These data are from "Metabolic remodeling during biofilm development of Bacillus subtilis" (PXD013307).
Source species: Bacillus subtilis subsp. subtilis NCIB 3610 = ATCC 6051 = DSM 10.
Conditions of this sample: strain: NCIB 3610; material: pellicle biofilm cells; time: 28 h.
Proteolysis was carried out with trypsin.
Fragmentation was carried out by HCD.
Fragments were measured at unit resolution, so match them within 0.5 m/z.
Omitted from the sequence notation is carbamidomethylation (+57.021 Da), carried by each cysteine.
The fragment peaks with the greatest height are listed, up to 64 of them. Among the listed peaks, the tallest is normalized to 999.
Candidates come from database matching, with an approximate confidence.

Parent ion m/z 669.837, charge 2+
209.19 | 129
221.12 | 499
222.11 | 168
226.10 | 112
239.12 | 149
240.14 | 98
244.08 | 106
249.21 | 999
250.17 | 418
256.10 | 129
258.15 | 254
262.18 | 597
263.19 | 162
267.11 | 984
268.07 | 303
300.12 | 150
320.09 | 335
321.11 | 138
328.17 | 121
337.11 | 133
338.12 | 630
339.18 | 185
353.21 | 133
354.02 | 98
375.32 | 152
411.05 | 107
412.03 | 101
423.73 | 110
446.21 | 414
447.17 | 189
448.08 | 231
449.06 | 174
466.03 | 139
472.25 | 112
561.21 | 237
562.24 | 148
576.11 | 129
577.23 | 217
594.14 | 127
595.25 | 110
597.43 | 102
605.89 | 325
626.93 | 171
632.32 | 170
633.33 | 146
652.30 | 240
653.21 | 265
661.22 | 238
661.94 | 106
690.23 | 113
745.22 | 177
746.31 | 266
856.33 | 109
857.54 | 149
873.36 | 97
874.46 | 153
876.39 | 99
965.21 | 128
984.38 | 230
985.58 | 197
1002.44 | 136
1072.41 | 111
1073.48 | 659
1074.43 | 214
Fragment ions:
m/z 262.18: y2 +DK
m/z 375.32: y3 +L
m/z 446.21: y4 +A
m/z 561.21: y5 +D
m/z 632.32: y6 +A
m/z 873.36: y8 +QL
m/z 1072.41: y10 +AQ
m/z 267.11: b2 +EH
m/z 338.12: b3 +A
m/z 466.03: b4 +Q
m/z 594.14: b5 +Q
m/z 244.08: y2-H2O
m/z 320.09: b3-H2O
m/z 448.08: b4-H2O
m/z 577.23: b5-NH3
m/z 876.39: b8-NH3
m/z 239.12: a2
Best hit: EHAQQLADALDK
Est. probability: 0.99
PTMs: none
Chemical formula: C56H91N17O21
Calculated monoisotopic mass: 1337.6575 Da
Share of listed intensity explained: 33%
Backbone bonds with an ion: 9 of 11
Source protein: Polyketide synthase PksN (pksN, O31782)
Position in protein: 3045-3056
Protein's organism: Bacillus subtilis
Observed mass: 1337.659 Da